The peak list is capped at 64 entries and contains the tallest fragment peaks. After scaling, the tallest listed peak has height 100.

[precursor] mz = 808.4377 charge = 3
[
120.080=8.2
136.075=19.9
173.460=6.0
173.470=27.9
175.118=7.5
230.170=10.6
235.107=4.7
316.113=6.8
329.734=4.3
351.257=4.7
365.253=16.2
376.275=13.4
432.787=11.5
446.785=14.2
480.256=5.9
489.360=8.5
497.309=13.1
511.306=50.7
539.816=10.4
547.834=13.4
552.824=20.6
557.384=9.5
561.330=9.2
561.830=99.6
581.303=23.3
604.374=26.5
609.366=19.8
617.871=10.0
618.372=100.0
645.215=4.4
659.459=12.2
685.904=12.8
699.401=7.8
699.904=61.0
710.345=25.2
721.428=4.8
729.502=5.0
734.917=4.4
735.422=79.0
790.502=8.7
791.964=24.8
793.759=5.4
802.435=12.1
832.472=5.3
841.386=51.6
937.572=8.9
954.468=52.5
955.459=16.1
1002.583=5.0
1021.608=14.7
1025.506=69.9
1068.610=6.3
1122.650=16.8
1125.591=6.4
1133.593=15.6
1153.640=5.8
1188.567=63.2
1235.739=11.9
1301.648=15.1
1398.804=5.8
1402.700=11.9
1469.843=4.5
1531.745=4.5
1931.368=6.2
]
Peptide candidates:
- [TMT6plex]-K[TMT6plex]AAYETLYALMETAFSR - 99%
Molecular formula: C105[13C]8H177N23[15N]2O31S
Monoisotopic mass: 2422.2972 Da
Precursor error: -2.5 ppm
Backbone bonds with an ion: 13 of 16
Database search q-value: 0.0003
From protein: Putative TATA binding protein interacting protein (CTHT_0027780, G0S784)
Taxon: Chaetomium thermophilum
Neutral mass: 2422.291 Da
Order not shown by the fragments: K1-A2, A14-S16
Ions assigned:
[
120.080=8.2 = imm. F
136.075=19.9 = imm. Y
173.460=6.0 = unassigned
173.470=27.9 = unassigned
175.118=7.5 = y1
230.170=10.6 = tag ion
235.107=4.7 = AY internal
316.113=6.8 = unassigned
329.734=4.3 = b2++
351.257=4.7 = unassigned
365.253=16.2 = b3++
376.275=13.4 = unassigned
432.787=11.5 = unassigned
446.785=14.2 = b4++
480.256=5.9 = y4
489.360=8.5 = unassigned
497.309=13.1 = unassigned
511.306=50.7 = b5++
539.816=10.4 = unassigned
547.834=13.4 = unassigned
552.824=20.6 = b6-H2O++
557.384=9.5 = unassigned
561.330=9.2 = unassigned
561.830=99.6 = b6++
581.303=23.3 = y5
604.374=26.5 = unassigned
609.366=19.8 = b7-H2O++
617.871=10.0 = unassigned
618.372=100.0 = b7++
645.215=4.4 = unassigned
659.459=12.2 = unassigned
685.904=12.8 = unassigned
699.401=7.8 = unassigned
699.904=61.0 = b8++
710.345=25.2 = y6
721.428=4.8 = unassigned
729.502=5.0 = b3
734.917=4.4 = unassigned
735.422=79.0 = b9++
790.502=8.7 = unassigned
791.964=24.8 = b10++
793.759=5.4 = unassigned
802.435=12.1 = precursor-H2O+++
832.472=5.3 = unassigned
841.386=51.6 = y7
937.572=8.9 = unassigned
954.468=52.5 = y8
955.459=16.1 = unassigned
1002.583=5.0 = unassigned
1021.608=14.7 = b5
1025.506=69.9 = y9
1068.610=6.3 = unassigned
1122.650=16.8 = b6
1125.591=6.4 = unassigned
1133.593=15.6 = unassigned
1153.640=5.8 = unassigned
1188.567=63.2 = y10
1235.739=11.9 = b7
1301.648=15.1 = y11
1398.804=5.8 = b8
1402.700=11.9 = y12
1469.843=4.5 = b9
1531.745=4.5 = y13
1931.368=6.2 = unassigned
]

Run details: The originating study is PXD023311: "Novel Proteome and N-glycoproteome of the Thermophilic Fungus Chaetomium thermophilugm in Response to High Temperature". The sample analysed here came from Thermochaetoides thermophila. Sample details: strain: CGMCC 3.17990; material: mycelium; medium: CCM medium; time: 3 days growth; temperature: 30, 50 and 55 °C mixed in one TMT set; fraction: 17. The digest was prepared with trypsin. Instrument = Q Exactive Plus; fragmentation = HCD.